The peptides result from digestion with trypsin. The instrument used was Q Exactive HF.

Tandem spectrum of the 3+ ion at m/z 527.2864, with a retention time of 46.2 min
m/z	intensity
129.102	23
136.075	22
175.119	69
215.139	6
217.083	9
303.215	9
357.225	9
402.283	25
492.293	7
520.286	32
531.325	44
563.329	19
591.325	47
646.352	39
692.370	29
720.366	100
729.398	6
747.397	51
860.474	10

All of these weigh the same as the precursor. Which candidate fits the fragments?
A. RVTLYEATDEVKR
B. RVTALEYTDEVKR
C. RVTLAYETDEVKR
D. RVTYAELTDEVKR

D

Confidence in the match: 99%
Fragment matches: 175.119: y1 +R; 303.215: y2 +K; 402.283: y3 +V; 531.325: y4 +E; 646.352: y5 +D; 747.397: y6 +T; 860.474: y7 +L; 357.225: b3 +RVT; 520.286: b4 +Y; 591.325: b5 +A; 720.366: b6 +E; 492.293: a4; 563.329: a5; 692.370: a6; 215.139: LT internal; 217.083: TD internal; 136.075: imm(Y)